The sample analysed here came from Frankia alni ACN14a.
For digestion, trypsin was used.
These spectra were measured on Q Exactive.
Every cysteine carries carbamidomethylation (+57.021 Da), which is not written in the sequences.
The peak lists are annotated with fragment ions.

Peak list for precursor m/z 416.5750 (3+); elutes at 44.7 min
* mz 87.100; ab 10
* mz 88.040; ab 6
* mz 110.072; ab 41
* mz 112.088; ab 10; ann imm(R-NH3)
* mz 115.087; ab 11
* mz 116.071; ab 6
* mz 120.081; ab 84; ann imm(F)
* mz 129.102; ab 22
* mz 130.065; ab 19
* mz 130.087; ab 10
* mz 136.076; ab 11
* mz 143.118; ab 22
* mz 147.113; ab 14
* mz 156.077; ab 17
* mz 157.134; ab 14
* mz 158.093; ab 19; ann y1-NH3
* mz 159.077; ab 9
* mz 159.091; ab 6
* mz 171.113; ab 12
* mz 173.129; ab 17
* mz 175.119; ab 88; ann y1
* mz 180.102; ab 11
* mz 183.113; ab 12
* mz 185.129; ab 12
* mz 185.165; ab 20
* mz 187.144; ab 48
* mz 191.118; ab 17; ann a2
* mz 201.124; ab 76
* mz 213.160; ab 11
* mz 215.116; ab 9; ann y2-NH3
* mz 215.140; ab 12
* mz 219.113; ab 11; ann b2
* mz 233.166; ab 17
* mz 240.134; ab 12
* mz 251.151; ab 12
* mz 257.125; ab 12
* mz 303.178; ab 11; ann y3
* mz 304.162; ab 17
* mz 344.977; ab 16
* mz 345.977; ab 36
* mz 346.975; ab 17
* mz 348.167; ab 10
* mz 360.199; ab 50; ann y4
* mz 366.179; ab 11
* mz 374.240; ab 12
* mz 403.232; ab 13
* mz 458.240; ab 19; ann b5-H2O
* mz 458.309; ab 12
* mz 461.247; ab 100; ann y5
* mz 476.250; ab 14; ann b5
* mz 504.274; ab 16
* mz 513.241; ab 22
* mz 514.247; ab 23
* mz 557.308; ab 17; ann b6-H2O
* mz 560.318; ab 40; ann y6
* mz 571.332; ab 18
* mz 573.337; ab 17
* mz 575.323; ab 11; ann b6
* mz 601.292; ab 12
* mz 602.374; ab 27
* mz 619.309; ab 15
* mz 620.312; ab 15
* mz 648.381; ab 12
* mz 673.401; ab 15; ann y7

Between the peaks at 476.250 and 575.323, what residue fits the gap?
Between the peaks lies a gap of 99.073, matching valine (V), for which the residue mass is 99.068.

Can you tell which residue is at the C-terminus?
Arginine, written R.

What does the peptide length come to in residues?
It has 13 residues.

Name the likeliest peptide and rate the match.
FAGTVVLVTGAGR (confidence 99%)

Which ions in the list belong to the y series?
y1, y3, y4, y5, y6 and y7.